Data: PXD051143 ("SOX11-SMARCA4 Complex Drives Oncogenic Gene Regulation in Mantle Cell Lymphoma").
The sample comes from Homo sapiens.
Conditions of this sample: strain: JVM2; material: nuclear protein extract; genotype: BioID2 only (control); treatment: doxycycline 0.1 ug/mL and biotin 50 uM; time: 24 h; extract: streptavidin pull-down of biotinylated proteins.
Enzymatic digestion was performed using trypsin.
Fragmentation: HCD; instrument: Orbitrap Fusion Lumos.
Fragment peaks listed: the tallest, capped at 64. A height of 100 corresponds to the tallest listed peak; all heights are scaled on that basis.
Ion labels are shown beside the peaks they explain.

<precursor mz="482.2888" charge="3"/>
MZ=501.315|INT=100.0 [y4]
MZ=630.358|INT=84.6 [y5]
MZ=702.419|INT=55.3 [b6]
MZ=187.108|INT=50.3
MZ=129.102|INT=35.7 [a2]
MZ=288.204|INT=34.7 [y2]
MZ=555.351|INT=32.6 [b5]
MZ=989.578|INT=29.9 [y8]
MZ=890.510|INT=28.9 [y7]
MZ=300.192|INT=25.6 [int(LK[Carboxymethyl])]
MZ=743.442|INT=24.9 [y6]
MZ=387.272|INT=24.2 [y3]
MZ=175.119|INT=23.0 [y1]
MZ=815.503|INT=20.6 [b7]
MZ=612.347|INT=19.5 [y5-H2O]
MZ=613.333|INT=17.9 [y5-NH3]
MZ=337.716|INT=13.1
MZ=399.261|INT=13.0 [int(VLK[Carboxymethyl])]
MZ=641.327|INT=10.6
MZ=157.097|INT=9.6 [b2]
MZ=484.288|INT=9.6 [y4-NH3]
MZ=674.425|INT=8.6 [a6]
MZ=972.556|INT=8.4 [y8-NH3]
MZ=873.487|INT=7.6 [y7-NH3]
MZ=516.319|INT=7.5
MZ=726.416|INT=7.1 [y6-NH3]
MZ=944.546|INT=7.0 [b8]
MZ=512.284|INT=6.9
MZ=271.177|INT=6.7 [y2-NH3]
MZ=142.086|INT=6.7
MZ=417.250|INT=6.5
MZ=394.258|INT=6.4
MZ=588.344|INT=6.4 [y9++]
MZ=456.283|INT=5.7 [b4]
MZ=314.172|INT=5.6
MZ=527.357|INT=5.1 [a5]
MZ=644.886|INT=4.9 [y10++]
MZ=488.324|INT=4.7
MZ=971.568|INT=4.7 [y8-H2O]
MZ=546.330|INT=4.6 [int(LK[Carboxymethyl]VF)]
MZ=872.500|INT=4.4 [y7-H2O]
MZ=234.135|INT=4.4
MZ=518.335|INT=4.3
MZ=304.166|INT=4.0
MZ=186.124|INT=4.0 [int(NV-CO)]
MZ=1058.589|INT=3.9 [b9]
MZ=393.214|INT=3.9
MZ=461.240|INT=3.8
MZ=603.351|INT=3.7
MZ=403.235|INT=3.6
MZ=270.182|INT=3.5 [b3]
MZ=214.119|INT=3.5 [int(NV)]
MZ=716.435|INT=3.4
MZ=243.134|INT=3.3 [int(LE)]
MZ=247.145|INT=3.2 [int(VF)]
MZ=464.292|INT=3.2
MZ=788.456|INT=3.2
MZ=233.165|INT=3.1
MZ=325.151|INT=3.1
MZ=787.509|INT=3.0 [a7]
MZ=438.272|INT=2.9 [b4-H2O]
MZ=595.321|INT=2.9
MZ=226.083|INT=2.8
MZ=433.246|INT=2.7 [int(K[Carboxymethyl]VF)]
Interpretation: GVLK[Carboxymethyl]VFLENVIR
Confidence: 0.75
Observed mass: 1443.845 Da